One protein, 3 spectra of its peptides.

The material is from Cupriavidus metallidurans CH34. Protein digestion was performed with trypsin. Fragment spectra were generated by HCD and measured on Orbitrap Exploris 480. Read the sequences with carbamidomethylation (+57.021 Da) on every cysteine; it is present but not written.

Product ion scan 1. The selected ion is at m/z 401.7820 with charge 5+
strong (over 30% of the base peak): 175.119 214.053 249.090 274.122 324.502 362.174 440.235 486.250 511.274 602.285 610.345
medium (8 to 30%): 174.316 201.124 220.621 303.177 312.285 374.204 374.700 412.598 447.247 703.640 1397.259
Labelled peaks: [(175.119, "y1"), (303.177, "y2"), (440.235, "y3"), (220.621, "y3++"), (511.274, "y4"), (610.345, "y5"), (374.204, "y6++"), (486.250, "y8++"), (324.502, "y8+++"), (249.090, "b2"), (362.174, "b3")]
Rank 1: TM[+15.9949]LYDYCASHHVAHQR
Conf.: high

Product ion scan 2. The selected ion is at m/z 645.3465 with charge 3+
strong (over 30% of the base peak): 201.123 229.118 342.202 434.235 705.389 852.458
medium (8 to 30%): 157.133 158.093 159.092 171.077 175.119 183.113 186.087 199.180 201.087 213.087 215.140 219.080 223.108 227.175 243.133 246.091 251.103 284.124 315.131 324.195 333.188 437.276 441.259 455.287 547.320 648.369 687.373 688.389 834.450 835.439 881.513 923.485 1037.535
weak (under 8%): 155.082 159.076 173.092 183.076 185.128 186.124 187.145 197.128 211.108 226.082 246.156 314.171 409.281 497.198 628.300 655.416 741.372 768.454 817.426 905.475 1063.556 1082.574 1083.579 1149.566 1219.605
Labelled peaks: [(175.119, "y1"), (246.156, "y2"), (333.188, "y3"), (434.235, "y4"), (547.320, "y5"), (648.369, "y6"), (705.389, "y7"), (852.458, "y8"), (923.485, "y9"), (1037.535, "y10"), (229.118, "b2"), (342.202, "b3"), (455.287, "b4"), (768.454, "b7"), (1082.574, "b10"), (158.093, "y1-NH3"), (687.373, "y7-H2O"), (834.450, "y8-H2O"), (835.439, "y8-NH3"), (905.475, "y9-H2O"), (1149.566, "y11-NH3"), (1219.605, "y12-H2O"), (211.108, "b2-H2O"), (324.195, "b3-H2O"), (437.276, "b4-H2O"), (201.123, "a2"), (159.076, "int(GT)"), (173.092, "int(EA-CO)"), (183.076, "int(EA-H2O)"), (186.087, "int(NA)"), (187.145, "int(TI-CO)"), (197.128, "int(TI-H2O)"), (199.180, "int(II-CO)"), (201.087, "int(EA)"), (215.140, "int(TI)"), (227.175, "int(II)"), (243.133, "int(LE)"), (314.171, "int(LEA)"), (315.131, "int(AEN)"), (1083.579, "b10 M+1")]
Rank 1: EVIILEAENAFGTITSAR
Conf.: high

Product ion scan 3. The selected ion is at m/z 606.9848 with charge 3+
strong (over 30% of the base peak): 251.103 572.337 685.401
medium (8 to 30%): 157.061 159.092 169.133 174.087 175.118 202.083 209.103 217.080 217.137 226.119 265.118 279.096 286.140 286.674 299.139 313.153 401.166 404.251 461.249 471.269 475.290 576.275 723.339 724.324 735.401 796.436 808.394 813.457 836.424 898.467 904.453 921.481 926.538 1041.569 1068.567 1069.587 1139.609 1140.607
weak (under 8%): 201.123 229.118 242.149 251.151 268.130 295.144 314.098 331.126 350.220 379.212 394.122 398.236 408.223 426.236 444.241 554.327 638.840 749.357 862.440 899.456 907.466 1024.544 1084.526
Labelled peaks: [(404.251, "y4"), (475.290, "y5"), (572.337, "y6"), (286.674, "y6++"), (735.401, "y7"), (898.467, "y8"), (1068.567, "y10"), (1139.609, "y11"), (638.840, "y12++"), (202.083, "b2"), (331.126, "b3"), (808.394, "b8"), (921.481, "b9"), (461.249, "b9++"), (1084.526, "b10"), (554.327, "y6-H2O"), (314.098, "b3-NH3"), (904.453, "b9-NH3"), (174.087, "a2"), (226.119, "int(PAG)"), (242.149, "int(AGI)"), (313.153, "int(PAGS)"), (350.220, "int(VIH)"), (379.212, "int(IHAG)"), (426.236, "int(PAGSL)"), (1140.607, "y11 M+1")]
Rank 1: NSEVIHAGIYYPAGSLK
Conf.: high

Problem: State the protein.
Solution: NAD binding site:FAD dependent oxidoreductase (Rmet_1140, Q1LPA0).

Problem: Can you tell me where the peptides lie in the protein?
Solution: EVIILEAENAFGTITSAR (28-45), NSEVIHAGIYYPAGSLK (46-62), TMLYDYCASHHVAHQR (71-86).

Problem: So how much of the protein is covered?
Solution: 51 of the 368 residues, or 14%.